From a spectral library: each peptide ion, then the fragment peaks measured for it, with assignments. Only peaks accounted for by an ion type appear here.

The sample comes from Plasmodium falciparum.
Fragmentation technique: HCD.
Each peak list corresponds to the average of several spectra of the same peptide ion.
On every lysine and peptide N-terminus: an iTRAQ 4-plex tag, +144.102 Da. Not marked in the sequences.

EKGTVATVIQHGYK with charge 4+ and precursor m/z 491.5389
110.071 164 imm(H)
145.108 114 tag ion
291.215 486 y1
343.707 121 b4-H2O++
402.246 178 b5++
437.765 295 b6++
454.278 313 y2
478.281 112 internal VIQH
479.284 999 b7-H2O++
487.035 105 prec-H2O++++
487.284 162 prec-NH3++++
488.290 280 b7++
511.299 950 y3
528.818 225 b8-H2O++
537.823 115 b8++
648.358 335 y4
759.390 82 y5-NH3
957.561 81 b7-H2O
Certainty: 0.99